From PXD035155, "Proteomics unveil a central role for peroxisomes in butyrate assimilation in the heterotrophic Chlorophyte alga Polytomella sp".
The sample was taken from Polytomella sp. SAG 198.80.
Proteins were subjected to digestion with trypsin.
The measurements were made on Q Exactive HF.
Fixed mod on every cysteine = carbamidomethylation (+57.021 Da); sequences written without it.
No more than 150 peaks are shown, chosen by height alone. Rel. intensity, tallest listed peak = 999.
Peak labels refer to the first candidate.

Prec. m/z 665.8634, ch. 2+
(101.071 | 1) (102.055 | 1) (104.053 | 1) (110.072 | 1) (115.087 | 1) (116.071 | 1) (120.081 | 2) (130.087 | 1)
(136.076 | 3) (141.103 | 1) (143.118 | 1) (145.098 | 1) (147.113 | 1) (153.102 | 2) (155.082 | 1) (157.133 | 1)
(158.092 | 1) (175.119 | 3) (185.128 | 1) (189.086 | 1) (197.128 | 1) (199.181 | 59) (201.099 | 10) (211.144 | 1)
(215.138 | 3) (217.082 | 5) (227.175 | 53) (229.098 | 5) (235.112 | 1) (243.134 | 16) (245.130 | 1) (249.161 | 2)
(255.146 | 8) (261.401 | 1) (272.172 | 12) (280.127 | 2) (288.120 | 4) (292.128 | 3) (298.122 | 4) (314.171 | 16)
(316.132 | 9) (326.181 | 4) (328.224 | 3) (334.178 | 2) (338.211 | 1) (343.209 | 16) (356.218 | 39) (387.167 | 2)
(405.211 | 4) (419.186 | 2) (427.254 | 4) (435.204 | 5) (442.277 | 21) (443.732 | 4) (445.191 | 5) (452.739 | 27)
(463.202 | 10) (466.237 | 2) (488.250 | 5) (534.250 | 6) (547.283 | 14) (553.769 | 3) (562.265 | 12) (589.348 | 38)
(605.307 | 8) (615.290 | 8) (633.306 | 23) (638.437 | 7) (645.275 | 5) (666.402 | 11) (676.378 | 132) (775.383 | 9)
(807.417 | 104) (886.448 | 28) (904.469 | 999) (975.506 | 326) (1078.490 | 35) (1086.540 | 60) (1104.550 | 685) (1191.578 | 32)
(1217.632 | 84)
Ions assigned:
* 102.055 = imm(E)
* 104.053 = imm(M)
* 120.081 = imm(F)
* 158.092 = y1-NH3+
* 175.119 = y1+
* 199.181 = a2+
* 215.138 = int LE-CO
* 227.175 = b2+
* 229.098 = int PM
* 243.134 = int LE
* 255.146 = y2-NH3+
* 272.172 = y2+
* 298.122 = int PMS-H2O
* 314.171 = int LEA
* 316.132 = int PMS
* 326.181 = y3-NH3+
* 328.224 = a3+
* 334.178 = int SFV
* 338.211 = b3-H2O+
* 343.209 = y3+
* 356.218 = b3+
* 387.167 = int APMS
* 405.211 = int SFVA
* 427.254 = b4+
* 442.277 = y4+
* 443.732 = y8-H2O++
* 452.739 = y8++
* 463.202 = int PMSF
* 562.265 = int PMSFV
* 589.348 = y5+
* 633.306 = int PMSFVA
* 676.378 = y6+
* 807.417 = y7+
* 904.469 = y8+
* 975.506 = y9+
* 1086.540 = y10-H2O+
* 1104.550 = y10+
* 1217.632 = y11+
Suggested sequence: ILEAPMSFVAPR 99%
PTMs: none; Error: +0.6 ppm; Residues whose order the peaks leave open: none